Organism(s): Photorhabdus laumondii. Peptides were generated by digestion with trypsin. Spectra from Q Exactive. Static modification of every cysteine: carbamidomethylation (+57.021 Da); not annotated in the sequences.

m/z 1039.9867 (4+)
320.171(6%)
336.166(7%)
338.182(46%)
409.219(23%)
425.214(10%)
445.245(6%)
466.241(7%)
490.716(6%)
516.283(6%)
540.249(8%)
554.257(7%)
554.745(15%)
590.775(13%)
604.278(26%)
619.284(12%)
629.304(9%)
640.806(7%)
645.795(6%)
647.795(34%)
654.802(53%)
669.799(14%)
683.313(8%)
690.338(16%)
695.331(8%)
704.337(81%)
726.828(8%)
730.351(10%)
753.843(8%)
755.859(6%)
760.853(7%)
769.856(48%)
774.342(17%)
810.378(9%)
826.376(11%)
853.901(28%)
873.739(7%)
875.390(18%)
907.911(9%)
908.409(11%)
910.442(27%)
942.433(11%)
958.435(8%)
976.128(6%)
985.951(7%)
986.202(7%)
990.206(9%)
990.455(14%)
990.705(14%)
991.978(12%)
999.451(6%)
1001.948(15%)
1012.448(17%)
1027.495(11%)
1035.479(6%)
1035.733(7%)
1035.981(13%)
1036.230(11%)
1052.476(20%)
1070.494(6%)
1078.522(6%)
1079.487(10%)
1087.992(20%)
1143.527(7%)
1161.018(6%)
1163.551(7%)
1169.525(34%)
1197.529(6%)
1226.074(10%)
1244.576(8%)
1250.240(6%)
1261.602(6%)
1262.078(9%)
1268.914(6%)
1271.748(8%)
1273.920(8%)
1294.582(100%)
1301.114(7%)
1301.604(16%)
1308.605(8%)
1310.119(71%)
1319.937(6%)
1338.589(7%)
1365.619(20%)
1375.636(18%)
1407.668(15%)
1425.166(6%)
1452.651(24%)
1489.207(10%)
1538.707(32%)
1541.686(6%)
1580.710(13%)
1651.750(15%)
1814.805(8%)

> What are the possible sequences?
* TVHAGYTPDHTGAVMPAIYATSTYAQSAPGQHTGYEYSR | 99%

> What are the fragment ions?
y11 (1294.582); b14++ (704.337); y24++ (1310.119); b13++ (654.802); b15++ (769.856); b3 (338.182); y11++ (647.795); y21++ (1169.525); b15 (1538.707); b17++ (853.901); b18++ (910.442); y13 (1452.651); b4 (409.219); y19++ (1052.476); y20++ (1087.992); y12 (1365.619); y25++ (1375.636); y7 (875.390); y6 (774.342); y8 (1012.448); y24-NH3++ (1301.604); b14 (1407.668); y18++ (1001.948); y15 (1651.750); y14 (1580.710); precursor-NH3++++ M+1 (1035.981); b11++ (590.775); b12++ (619.284); b19++ (991.978); b9 (942.433); precursor-NH3++++ M+2 (1036.230); y15++ (826.376); y16++ M+1 (908.409); b20++ (1027.495); y22++ (1226.074); b10 (1079.487); y28++ (1489.207); y3 (425.214); b7 (730.351); y16++ (907.911); b6 (629.304); b10++ (540.249); y36+++ (1273.920); b24-H2O++ (1244.576); y17++ (958.435); b14-H2O++ (695.331); y13++ (726.828); y12++ (683.313); b13 (1308.605); y16 (1814.805); b5 (466.241); precursor-NH3++++ (1035.733); y24-H2O++ (1301.114); y4 (554.257); y24+++ (873.739); b15-H2O++ (760.853); y35+++ (1250.240); y26++ (1425.166); b13-H2O++ (645.795); y21-NH3++ (1161.018); internal PAIY (445.245); internal PAIYA (516.283); y10 (1197.529); b3-H2O (320.171); precursor-H2O++++ (1035.479)

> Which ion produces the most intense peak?
m/z 1294.582, ion y11, the last 11 residues (PGQHTGYEYSR), charge 1+.

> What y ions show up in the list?
y3, y4, y6, y7, y8, y10, y11, y12, y13, y14, y15, y16, y17, y18, y19, y20, y21, y22, y24, y25, y26, y28, y35 and y36.

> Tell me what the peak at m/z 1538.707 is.
Peak at m/z 1538.707, assigned b15: the first 15 residues (TVHAGYTPDHTGAVM), charge 1+.